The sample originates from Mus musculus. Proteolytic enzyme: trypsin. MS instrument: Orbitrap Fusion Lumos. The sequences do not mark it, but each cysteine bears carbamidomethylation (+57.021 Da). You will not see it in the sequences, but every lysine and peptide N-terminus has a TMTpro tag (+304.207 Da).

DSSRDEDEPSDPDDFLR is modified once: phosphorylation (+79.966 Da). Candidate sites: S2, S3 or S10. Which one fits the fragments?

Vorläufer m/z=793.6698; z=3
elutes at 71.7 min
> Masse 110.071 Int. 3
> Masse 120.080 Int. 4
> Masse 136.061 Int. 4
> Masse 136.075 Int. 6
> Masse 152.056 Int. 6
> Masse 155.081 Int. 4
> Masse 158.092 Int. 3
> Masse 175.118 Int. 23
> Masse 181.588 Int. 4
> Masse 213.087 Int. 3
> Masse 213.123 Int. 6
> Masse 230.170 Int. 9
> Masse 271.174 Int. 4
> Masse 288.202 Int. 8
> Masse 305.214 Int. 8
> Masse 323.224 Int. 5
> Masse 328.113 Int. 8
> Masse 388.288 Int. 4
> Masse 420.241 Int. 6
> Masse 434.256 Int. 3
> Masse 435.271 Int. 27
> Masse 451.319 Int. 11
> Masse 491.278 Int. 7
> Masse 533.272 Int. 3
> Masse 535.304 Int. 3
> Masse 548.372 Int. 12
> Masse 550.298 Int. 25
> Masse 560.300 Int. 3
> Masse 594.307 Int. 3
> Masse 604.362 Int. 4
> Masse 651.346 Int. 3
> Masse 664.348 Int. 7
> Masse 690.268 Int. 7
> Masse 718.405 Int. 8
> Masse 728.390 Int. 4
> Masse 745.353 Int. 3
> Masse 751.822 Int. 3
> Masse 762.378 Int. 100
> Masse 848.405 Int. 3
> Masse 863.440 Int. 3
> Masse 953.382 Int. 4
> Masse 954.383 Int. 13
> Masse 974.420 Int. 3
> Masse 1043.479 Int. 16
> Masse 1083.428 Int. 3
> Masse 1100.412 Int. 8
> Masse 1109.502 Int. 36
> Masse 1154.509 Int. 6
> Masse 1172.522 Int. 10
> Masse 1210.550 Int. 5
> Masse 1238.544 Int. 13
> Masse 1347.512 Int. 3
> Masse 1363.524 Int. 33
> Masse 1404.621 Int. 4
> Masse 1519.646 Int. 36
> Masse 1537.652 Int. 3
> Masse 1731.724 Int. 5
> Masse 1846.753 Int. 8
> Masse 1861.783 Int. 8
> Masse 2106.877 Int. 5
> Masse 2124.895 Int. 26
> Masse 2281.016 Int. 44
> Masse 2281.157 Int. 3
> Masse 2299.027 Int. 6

The modification lies on S10, hence DSSRDEDEPS(+79.97)DPDDFLR. The modification must be on S10, not on S3, to fit b3 at 594.307, b7 at 1109.502 and b8 at 1238.544. Placement on S10 fits b3 at 594.307, b7 at 1109.502 and b8 at 1238.544; placement on S2 does not.

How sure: firm
Labelled peaks:
immonium F	120.080
y1-NH3	158.092
y1	175.118
internal DP	213.087
y2-NH3	271.174
y2	288.202
cleaved tag	305.214
internal DPD	328.113
b1	420.241
y3	435.271
y4-NH3	533.272
y4	550.298
b3	594.307
y6-NH3	745.353
y6	762.378
b5-NH3	848.405
y9-H3PO4	1043.479
b7	1109.502
y10-H3PO4	1172.522
a8	1210.550
b8	1238.544
b10-H3PO4	1404.621
b11-H3PO4	1519.646
b13-H3PO4	1731.724
b14-H3PO4	1846.753
y16-H3PO4	1861.783